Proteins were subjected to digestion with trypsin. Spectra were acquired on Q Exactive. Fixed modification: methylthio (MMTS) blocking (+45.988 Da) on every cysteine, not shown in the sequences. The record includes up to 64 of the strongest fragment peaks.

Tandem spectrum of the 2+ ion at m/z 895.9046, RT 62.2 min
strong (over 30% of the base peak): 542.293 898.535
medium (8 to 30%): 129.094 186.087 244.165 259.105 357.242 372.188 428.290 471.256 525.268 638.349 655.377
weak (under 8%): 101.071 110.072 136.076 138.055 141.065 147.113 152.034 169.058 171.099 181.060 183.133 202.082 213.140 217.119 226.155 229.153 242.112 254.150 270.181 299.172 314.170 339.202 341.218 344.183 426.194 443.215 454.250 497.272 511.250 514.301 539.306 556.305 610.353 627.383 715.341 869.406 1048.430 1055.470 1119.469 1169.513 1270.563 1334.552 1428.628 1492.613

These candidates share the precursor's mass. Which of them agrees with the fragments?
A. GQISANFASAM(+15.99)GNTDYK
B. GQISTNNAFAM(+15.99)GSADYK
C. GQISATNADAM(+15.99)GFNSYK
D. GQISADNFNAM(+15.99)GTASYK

C.

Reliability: very high
Matched peaks:
101.07  imm. Q
136.08  imm. Y
147.11  y1
169.06  b2-NH3
186.09  b2
299.17  b3
511.25  y4
715.34  y6
1048.43  y9
1119.47  y10
1169.51  y11-CH4SO
1270.56  y12-CH4SO
1334.55  y12
1428.63  y14-CH4SO
1492.61  y14